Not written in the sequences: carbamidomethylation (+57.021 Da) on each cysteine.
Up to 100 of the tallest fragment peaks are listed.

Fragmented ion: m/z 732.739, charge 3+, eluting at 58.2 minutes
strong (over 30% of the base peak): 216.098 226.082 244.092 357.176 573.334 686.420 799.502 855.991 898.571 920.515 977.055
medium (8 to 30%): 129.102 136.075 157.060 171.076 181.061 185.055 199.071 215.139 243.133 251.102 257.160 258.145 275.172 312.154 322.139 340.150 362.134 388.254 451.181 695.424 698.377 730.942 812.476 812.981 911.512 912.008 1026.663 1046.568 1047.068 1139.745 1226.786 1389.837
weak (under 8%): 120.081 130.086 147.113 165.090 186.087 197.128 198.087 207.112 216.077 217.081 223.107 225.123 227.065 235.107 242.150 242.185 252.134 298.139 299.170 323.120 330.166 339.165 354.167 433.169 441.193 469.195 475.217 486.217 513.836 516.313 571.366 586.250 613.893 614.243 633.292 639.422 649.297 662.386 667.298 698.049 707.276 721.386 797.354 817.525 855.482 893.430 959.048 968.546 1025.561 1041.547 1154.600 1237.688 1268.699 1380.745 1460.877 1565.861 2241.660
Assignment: KDLESLIQRVSQLEAQ[Deamidated]LPK
How sure: very low, 35%
Could also be: KDLESLIQRVSQ[Deamidated]LEAQLPK, very low, 30%; KDLESLIQ[Deamidated]RVSQLEAQLPK, very low, 20%
Protein match: Myomegalin (PDE4DIP, Q5VU43); Protein positions: 1436-1454; Organism: Homo sapiens; Observed mass: 2195.195 Da
Peaks accounted for for the leading candidate: y1-18 = 129.102; y1-17 = 130.086; y1 = 147.113; internal-LES-18 = 312.154; internal-LES = 330.166; y14^2 = 812.476; y14^2 iso1 = 812.981; y15^2 = 855.991; y16-18^2 = 911.512; y16-17^2 = 912.008; y16^2 = 920.515; y17-17^2 = 968.546; b18^2 = 1025.561; b12-17 = 1380.745

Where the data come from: The material is from Homo sapiens. Protein digestion was performed with trypsin. The method of fragmentation was HCD.